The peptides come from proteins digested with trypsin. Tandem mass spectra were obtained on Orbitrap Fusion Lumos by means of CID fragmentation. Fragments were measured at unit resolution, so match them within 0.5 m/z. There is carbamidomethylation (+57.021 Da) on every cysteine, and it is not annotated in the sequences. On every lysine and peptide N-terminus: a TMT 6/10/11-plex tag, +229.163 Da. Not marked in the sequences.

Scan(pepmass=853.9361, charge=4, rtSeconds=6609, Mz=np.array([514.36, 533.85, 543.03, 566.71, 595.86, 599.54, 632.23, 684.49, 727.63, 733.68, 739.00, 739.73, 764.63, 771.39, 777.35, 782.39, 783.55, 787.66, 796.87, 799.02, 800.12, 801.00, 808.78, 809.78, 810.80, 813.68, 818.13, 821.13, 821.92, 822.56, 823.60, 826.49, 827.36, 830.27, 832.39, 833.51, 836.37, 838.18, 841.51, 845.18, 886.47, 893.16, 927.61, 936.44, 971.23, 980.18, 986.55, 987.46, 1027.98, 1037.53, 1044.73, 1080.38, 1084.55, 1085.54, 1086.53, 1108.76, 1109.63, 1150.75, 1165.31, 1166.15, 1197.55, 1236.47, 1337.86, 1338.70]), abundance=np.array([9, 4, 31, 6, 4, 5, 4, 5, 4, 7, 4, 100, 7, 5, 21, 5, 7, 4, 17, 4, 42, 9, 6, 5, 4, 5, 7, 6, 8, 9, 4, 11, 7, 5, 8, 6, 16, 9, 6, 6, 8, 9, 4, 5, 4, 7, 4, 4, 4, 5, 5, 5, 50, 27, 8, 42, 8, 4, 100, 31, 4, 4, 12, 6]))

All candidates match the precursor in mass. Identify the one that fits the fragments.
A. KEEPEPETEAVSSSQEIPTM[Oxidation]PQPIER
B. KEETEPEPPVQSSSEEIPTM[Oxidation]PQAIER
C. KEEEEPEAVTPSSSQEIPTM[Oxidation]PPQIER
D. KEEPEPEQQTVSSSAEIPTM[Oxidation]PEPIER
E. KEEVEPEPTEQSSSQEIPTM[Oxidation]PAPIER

A, that is, KEEPEPETEAVSSSQEIPTM[Oxidation]PQPIER. The matched b and y ions number 20 for A, 1 for B, 17 for C, 8 for D and 5 for E.

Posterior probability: 99%
Peak assignments:
514.36 y4
543.03 y9(2+)
739.73 y6
771.39 y13(2+)
800.12 b10(2+)
886.47 y7
893.16 b12(2+)
980.18 b14(2+)
1084.55 y9
1085.54 y9 isotope
1108.76 b16(2+)
1150.75 b6-H2O
1165.31 b17(2+)
1197.55 y10
1337.86 b20(2+)